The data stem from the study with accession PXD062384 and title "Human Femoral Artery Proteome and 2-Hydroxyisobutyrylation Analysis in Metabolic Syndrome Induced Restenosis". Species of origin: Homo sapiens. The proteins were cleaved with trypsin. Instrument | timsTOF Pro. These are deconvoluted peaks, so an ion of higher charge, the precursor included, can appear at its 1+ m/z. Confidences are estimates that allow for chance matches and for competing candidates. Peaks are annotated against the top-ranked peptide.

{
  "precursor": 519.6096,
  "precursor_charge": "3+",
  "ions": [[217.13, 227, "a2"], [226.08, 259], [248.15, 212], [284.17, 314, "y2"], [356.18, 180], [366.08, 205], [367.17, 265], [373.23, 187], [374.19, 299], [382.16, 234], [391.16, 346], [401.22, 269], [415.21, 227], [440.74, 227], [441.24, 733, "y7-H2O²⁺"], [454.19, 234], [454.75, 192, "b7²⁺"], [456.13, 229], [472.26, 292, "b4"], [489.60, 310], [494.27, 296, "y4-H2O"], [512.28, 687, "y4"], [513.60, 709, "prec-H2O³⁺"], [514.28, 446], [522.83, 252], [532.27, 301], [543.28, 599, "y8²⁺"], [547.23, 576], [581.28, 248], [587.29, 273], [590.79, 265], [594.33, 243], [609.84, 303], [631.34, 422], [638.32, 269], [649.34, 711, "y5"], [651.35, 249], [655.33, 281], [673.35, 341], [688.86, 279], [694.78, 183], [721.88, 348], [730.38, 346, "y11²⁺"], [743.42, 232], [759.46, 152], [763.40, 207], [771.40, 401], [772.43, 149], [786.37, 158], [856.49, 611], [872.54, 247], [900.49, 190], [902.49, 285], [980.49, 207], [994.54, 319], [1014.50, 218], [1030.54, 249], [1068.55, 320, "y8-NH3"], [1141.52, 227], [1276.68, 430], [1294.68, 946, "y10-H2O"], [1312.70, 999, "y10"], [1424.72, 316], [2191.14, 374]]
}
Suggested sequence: PFQVWLHHLDHK (98%)
Modifications: none
Formula: C75H105N21O16
Theoretical neutral mass: 1555.8048 Da
Precursor mass error: +1.4 ppm
Share of listed intensity explained: 35%
Bonds covered: 6 of 11
Neutral mass: 1555.807 Da